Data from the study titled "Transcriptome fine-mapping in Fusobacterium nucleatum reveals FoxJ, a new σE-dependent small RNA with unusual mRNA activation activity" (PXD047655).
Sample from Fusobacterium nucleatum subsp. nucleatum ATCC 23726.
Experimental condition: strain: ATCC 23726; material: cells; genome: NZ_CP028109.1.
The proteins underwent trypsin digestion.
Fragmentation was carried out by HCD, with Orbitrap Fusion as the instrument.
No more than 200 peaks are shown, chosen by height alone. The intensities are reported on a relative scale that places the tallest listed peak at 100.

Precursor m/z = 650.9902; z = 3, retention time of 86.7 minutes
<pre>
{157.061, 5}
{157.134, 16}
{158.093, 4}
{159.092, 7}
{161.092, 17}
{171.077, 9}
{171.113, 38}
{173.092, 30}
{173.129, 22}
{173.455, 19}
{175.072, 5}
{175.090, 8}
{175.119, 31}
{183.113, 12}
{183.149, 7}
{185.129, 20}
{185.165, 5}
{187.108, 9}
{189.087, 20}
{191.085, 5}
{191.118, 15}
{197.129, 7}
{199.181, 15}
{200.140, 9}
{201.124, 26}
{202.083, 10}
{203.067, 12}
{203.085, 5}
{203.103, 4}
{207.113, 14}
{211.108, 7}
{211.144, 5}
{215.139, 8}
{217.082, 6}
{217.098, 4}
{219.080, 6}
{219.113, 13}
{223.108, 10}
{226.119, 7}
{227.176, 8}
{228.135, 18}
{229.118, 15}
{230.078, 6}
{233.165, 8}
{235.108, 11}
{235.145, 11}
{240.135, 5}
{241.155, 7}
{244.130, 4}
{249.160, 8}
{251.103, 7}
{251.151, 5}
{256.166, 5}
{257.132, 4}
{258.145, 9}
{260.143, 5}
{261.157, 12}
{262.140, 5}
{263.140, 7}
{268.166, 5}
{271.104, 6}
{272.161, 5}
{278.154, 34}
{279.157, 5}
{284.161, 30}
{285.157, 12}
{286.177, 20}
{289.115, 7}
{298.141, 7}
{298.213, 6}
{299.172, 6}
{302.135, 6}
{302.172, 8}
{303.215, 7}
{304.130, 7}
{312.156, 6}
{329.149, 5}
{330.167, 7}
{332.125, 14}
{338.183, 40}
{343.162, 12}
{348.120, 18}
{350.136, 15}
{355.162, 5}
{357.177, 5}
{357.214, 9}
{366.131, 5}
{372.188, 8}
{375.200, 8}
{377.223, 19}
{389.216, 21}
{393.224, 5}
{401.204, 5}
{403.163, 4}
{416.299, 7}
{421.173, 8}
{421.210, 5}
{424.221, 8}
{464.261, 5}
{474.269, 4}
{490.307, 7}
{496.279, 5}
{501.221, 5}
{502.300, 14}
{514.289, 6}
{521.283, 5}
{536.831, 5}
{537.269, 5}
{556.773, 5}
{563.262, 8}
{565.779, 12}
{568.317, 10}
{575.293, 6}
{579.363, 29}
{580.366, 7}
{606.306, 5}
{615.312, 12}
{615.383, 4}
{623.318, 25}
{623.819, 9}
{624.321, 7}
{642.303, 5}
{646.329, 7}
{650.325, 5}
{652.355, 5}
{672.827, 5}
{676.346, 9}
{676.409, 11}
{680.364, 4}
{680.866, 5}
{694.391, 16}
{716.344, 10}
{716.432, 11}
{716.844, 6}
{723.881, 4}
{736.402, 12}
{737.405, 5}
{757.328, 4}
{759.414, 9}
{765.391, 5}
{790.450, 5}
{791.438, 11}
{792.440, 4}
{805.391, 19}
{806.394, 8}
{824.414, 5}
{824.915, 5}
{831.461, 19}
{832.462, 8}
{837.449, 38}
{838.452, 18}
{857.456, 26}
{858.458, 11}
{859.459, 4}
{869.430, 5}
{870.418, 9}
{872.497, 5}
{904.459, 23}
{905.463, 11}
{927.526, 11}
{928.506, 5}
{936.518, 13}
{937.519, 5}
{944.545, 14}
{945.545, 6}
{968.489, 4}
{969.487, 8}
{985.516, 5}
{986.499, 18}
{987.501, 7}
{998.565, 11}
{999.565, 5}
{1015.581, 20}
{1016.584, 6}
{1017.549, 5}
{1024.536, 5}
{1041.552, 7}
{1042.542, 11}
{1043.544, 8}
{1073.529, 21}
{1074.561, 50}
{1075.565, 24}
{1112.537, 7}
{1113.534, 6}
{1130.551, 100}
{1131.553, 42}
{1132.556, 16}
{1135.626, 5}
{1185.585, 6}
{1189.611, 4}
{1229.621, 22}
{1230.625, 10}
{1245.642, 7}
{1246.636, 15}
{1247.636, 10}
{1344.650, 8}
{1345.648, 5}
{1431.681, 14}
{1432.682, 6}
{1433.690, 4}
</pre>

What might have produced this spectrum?
TSLAFSDVGSEYDYLKR [99%]

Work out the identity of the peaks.
- 158.093: y1-17
- 161.092: a2
- 171.077: b2-18
- 175.119: y1
- 189.087: b2
- 200.140: y3-17(2+)
- 226.119: internal VGS-18
- 244.130: internal VGS
- 272.161: internal SLA
- 284.161: b3-18
- 302.135: internal SDV
- 302.172: b3
- 303.215: y2
- 332.125: internal FSD-18
- 350.136: internal FSD
- 416.299: y3
- 421.173: internal AFSD
- 537.269: y8(2+)
- 556.773: y9-18(2+)
- 565.779: y9(2+)
- 579.363: y4
- 580.366: y4 iso1
- 606.306: y10-18(2+)
- 615.312: y10(2+)
- 672.827: y11(2+)
- 694.391: y5
- 716.344: y12(2+)
- 716.844: y12(2+) iso1
- 857.456: y6
- 858.458: y6 iso1
- 859.459: y6 iso2
- 968.489: y7-18
- 986.499: y7
- 987.501: y7 iso1
- 1073.529: y8
- 1112.537: y9-18
- 1113.534: y9-18 iso1
- 1130.551: y9
- 1131.553: y9 iso1
- 1132.556: y9 iso2
- 1229.621: y10
- 1230.625: y10 iso1
- 1344.650: y11
- 1345.648: y11 iso1
- 1431.681: y12
- 1432.682: y12 iso1
- 1433.690: y12 iso2

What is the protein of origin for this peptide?
ATPase, AAA family (spoVK, D5RFJ7), residues 322 to 338.